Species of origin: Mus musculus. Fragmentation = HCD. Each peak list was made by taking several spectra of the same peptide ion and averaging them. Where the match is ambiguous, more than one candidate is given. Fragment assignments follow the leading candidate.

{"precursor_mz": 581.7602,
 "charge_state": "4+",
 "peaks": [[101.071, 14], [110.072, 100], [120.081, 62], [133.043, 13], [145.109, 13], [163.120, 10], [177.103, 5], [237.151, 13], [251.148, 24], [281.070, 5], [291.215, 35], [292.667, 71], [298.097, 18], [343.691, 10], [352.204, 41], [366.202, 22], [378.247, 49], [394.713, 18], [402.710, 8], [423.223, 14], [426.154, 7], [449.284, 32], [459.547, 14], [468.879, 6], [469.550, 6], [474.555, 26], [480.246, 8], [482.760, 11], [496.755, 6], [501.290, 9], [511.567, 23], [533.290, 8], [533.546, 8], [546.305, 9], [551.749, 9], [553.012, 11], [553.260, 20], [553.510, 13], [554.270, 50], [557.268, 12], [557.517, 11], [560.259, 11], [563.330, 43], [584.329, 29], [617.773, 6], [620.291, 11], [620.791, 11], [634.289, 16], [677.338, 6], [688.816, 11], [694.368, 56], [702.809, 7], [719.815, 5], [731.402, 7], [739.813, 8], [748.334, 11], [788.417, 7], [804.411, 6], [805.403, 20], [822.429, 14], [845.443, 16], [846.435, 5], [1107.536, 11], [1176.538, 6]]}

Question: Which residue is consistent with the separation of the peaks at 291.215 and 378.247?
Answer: The two peaks differ by 87.032; this matches serine (S), residue mass 87.032.

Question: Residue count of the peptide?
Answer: It contains 17 residues.

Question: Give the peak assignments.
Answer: 110.072 (immonium H), 292.667 (b4-H3PO4++), 120.081 (immonium F), 694.368 (y5), 554.270 (b9-H3PO4++), 378.247 (y2), 563.330 (y4), 291.215 (y1), 449.284 (y3), 584.329 (b4-H3PO4), 251.148 (b3++), 366.202 (b5-H3PO4++), 805.403 (y6-NH3), 394.713 (b6-H3PO4++), 298.097 (int. C(cam)H), 845.443 (b7-H3PO4), 634.289 (b10-H3PO4++), 423.223 (b7-H3PO4++), 822.429 (y6), 101.071 (immonium Q), 133.043 (immonium C(cam)), 145.109 (cleaved tag), 557.268 (prec-H3PO4++++), 748.334 (y12++), 560.259 (y8++), 557.517 (prec-H3PO4++++ M+1), 1107.536 (b9-H3PO4), 546.305 (y4-NH3), 551.749 (y8-NH3++), 501.290 (b3), 480.246 (y7++), 739.813 (y12-NH3++), 402.710 (y6-H2O++), 426.154 (int. C(cam)HQ), 702.809 (b11-H3PO4++), 788.417 (b6-H3PO4), 731.402 (b5-H3PO4), 677.338 (y5-NH3), 496.755 (b8-H3PO4++), 617.773 (y9++), 804.411 (y6-H2O), 846.435 (b7-H3PO4 M+1), 719.815 (y11++)

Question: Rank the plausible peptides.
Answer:
  (itraq4)-RAET(ph)FGGFDC(cam)HQMNASK(itraq4) (confident, 99%)

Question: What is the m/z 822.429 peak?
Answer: Ion y6 is the peak at m/z 822.429: the last 6 residues (QMNASK), charge 1+.

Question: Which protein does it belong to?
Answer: A-kinase anchor protein 13 (Akap13, E9Q394), residues 2428 to 2444.

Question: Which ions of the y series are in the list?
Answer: y1, y2, y3, y4, y5, y6, y7, y8, y9, y11 and y12.